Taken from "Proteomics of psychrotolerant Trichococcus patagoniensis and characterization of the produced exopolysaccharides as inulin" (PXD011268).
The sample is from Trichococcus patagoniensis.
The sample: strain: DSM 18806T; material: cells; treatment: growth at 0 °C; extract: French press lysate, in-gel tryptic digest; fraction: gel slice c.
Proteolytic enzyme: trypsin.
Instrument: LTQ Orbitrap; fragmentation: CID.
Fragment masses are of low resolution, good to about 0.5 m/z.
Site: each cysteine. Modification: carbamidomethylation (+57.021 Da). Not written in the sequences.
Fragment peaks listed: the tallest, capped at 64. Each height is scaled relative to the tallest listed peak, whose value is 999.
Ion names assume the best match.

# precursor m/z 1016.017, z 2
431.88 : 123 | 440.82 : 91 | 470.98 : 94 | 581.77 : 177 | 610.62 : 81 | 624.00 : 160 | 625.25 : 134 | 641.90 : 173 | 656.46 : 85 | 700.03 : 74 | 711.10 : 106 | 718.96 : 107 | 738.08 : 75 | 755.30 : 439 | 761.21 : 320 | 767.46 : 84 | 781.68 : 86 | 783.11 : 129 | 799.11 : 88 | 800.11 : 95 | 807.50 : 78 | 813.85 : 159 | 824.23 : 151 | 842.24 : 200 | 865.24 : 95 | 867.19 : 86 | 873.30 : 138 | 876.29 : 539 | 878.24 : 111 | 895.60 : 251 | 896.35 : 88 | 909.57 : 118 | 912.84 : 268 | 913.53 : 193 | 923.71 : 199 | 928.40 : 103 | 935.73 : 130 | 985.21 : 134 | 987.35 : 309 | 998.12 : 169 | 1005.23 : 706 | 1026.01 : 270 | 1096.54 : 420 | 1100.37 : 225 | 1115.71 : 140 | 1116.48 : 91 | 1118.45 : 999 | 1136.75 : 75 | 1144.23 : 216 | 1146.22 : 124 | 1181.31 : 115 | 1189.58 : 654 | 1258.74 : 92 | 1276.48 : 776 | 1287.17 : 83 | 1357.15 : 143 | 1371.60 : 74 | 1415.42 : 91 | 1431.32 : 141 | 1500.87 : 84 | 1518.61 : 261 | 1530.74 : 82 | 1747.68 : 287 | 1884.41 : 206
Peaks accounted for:
761.21 → y7
876.29 → y8 +D
1005.23 → y9 +E
1118.45 → y10 +I
1189.58 → y11 +A
1276.48 → y12 +S
1518.61 → y14 +EL
1747.68 → y16 +ND
755.30 → b7
842.24 → b8 +S
987.35 → y9-H2O
1100.37 → y10-H2O
1371.60 → y13-H2O
625.25 → b6-NH3
738.08 → b7-NH3
824.23 → b8-H2O
896.35 → b9-NH3
Interpretation: IAVNDELSAIEDSIEDGLK 0.99
PTMs: none; Backbone bonds with an ion: 8 of 18; Protein's organism: Trichococcus patagoniensis; Observed mass: 2030.019 Da; Residues the ladder does not order: I1-V3, N4-D5, E6-L7, S13-K19